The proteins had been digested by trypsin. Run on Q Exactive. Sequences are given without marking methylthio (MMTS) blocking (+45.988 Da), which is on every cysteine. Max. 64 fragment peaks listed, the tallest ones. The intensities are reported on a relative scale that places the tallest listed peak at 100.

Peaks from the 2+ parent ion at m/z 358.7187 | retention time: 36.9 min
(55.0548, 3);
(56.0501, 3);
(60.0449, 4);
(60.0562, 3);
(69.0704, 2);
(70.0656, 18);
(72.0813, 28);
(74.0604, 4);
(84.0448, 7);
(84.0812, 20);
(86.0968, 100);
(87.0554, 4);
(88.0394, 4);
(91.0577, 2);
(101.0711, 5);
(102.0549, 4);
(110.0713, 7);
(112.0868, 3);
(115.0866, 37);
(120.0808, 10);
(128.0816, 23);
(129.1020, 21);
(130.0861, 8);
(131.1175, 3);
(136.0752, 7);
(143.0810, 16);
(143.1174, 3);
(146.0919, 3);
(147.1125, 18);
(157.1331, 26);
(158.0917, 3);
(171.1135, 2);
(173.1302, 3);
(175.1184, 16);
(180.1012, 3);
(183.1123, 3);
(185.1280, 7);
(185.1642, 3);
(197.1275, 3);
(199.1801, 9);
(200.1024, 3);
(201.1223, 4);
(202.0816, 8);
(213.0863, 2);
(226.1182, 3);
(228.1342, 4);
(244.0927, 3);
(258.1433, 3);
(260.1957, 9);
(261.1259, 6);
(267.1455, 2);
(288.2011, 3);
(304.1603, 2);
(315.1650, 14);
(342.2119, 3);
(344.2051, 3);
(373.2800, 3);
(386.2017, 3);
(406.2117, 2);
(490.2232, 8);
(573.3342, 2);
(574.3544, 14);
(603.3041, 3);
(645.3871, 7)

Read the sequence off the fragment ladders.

Precursor: m/z 358.7187; charge: 2+; neutral mass: 715.423 Da.

y series | from C-terminus | start H2O + H+ (19.018):
y1 147.1125: +128.0947 = K
y2 260.1957: +113.0832 = L/I
y3 373.2800: +113.0843 = L/I
y5 574.3544: +201.0744 = maybe N + S; order not shown
y6 645.3871: +71.0327 = A
Step from the final y ion to the whole peptide (MH+): 71.04 = A

The steps fix AA{201.0744}LLK, where a mass stands for residues that they leave open. L = Leu or Ile.

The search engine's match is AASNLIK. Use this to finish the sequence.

SN accounts for the 201.0744 gap (calc. 201.075).
Whole peptide: calculated 715.423 Da, measured 715.423.

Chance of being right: 95%
Ion assignments: 147.1125 -> y1+, 260.1957 -> y2+, 373.2800 -> y3+, 574.3544 -> y5+, 645.3871 -> y6+, 143.0810 -> b2+, 129.1020 -> y1-H2O+, 130.0861 -> y1-NH3+, 115.0866 -> a2+, 315.1650 -> internal-SNL, 386.2017 -> internal-ASNL, 60.0449 -> imm S, 84.0812 -> imm K-NH3, 86.0968 -> imm L/I, 87.0554 -> imm N